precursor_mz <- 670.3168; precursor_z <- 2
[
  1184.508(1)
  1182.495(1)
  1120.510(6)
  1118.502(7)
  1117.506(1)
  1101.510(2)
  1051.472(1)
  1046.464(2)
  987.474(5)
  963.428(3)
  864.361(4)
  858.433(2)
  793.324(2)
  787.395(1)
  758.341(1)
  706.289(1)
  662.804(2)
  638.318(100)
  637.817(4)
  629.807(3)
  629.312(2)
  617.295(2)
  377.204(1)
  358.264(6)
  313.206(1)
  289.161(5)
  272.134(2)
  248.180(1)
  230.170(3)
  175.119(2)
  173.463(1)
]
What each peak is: 175.119 [y1 +R] | 289.161 [y2 +N] | 706.289 [y6] | 793.324 [y7 +S] | 864.361 [y8 +A] | 963.428 [y9 +V] | 377.204 [b1 +[TMT6plex]-M[Oxidation]] | 1051.472 [b8] | 272.134 [y2-NH3] | 787.395 [b6-CH4SO] | 858.433 [b7-CH4SO] | 987.474 [b8-CH4SO] | 1101.510 [b9-CH4SO] | 638.318 [precursor-CH4SO++] | 230.170 [cleaved tag]
Proposed sequence: [TMT6plex]-M[Oxidation]VASC[Carbamidomethyl]GAENR
Est. probability: 90%
Mods: a TMT 6/10/11-plex tag on the N-terminus, oxidation on M1 and carbamidomethylation on C5
Chemical formula: C49[13C]4H91N16[15N]O19S2
Calculated monoisotopic mass: 1338.6223 Da
Precursor error: -2.4 ppm
Matched intensity: 76%
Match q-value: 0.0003
From protein: Uncharacterized protein (CTHT_0057800, G0SCM9)
Organism: Chaetomium thermophilum
Residues whose order the peaks leave open: C5-E8

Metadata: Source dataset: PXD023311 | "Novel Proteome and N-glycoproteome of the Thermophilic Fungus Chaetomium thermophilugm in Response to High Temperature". The sample originates from Thermochaetoides thermophila. Sample details: strain: CGMCC 3.17990; material: mycelium; medium: CCM medium; time: 3 days growth; temperature: 30, 50 and 55 °C mixed in one TMT set; fraction: 17. Enzymatic digestion was performed using trypsin. Spectra were acquired by HCD fragmentation; the instrument was Q Exactive Plus.